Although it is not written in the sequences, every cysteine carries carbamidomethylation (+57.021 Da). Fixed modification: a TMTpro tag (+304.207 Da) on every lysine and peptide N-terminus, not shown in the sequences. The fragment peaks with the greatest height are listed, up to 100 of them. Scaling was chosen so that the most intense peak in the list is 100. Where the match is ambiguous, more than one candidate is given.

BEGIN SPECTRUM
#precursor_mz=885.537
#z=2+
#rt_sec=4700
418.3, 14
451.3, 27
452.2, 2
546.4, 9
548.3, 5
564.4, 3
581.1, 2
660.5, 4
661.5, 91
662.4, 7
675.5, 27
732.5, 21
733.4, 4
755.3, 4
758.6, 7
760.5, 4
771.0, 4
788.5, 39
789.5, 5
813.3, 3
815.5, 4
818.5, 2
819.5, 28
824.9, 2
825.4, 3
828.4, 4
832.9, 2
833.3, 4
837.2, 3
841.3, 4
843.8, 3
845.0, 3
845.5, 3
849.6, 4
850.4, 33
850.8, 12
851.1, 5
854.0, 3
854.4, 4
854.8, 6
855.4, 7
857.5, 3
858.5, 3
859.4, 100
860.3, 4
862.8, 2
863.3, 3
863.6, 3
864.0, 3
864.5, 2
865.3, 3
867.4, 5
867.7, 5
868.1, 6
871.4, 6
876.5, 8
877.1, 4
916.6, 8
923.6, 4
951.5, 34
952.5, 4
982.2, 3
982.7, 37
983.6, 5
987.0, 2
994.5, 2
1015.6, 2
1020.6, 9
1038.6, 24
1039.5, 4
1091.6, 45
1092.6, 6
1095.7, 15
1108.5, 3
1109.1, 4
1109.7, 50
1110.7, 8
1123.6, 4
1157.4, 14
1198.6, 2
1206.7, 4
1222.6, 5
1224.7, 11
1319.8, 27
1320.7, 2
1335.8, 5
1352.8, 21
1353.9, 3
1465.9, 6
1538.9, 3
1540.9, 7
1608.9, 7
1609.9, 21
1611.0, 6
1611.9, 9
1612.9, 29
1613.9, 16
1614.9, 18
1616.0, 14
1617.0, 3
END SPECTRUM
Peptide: LQEIYSAPIK (firm)
Mods: only the fixed ones | Chemical formula: C70[13C]14H138N14[15N]4O22 | Bond coverage: 9 of 9 | From protein: Inosine-5'-monophosphate dehydrogenase (KY5_4859, A0A291QED8) | Residues: 123-132 | Measured neutral mass: 1769.059 Da
Ions assigned: y3 = 661.5, b7 = 1109.7, b7-H2O = 1091.6, b4 = 788.5, y6 = 982.7, b5 = 951.5, y5 = 819.5, b9 = 1319.8, b3 = 675.5, y1 = 451.3, b6 = 1038.6, y4 = 732.5, y9 = 1352.8, y7 = 1095.7, b1 = 418.3, y8 = 1224.7, b6-H2O = 1020.6, b2 = 546.4, b7 13C = 1110.7, y3 13C = 662.4, y6 13C = 983.6, b4 13C = 789.5, y9-NH3 = 1335.8, b6 13C = 1039.5, y4 13C = 733.4, a4 = 760.5, b5 13C = 952.5, a5 = 923.6, y2 = 564.4, y9 13C = 1353.9, b9 13C = 1320.7, y1 13C = 452.2

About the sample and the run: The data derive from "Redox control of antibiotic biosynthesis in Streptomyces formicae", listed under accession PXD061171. The sample was prepared from Streptomyces formicae. The sample: material: whole-cell biomass; medium: SFM agar; time: 5 days growth. The enzyme used for digestion was trypsin. These are CID spectra acquired on Orbitrap Eclipse. The fragment scans are low resolution (about ±0.5 m/z).